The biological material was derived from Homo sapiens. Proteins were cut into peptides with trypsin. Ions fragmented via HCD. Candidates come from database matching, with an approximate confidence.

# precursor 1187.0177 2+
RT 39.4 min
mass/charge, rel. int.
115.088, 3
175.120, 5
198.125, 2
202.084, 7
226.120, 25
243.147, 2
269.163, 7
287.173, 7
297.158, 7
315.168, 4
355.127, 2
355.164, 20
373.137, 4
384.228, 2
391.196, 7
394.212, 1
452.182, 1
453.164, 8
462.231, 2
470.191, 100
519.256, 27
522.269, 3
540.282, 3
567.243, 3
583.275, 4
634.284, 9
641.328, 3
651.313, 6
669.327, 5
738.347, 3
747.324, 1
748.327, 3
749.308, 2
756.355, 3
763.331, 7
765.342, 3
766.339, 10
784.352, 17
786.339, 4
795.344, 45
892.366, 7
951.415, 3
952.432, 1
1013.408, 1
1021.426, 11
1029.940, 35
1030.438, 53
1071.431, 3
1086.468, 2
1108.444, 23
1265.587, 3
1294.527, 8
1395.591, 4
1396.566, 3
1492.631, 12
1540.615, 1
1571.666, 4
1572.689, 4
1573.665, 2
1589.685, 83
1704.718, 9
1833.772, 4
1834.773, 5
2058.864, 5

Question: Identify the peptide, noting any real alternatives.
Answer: GGSLPQEDPPTWSEEEDGASER, confident, 99%

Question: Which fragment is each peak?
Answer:
175.120 y1
391.196 y3
462.231 y4
519.256 y5
634.284 y6
763.331 y7
892.366 y8
1108.444 y10
1294.527 y11
1492.631 y13
1589.685 y14
795.344 y14++
1704.718 y15
2058.864 y18
1029.940 y18++
1086.468 y19++
202.084 b3
315.168 b4
540.282 b6
669.327 b7
784.352 b8
1265.587 b12
1571.666 y14-H2O
786.339 y14-H2O++
297.158 b4-H2O
394.212 b5-H2O
522.269 b6-H2O
651.313 b7-H2O
766.339 b8-H2O
287.173 a4
641.328 a7
756.355 a8
198.125 internal-PQ-CO
226.120 internal-PQ
355.127 internal-QED-H2O
355.164 internal-PQE
373.137 internal-QED
470.191 internal-PQED
567.243 internal-PQEDP
1030.438 y18++ M+1

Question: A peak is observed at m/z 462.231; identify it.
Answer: The peak at m/z 462.231 is the ion y4, which here means the last 4 residues (ASER), charge 1+.

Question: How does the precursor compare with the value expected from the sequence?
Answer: That is an error of +7.1 ppm, since the calculated m/z is 1187.0093.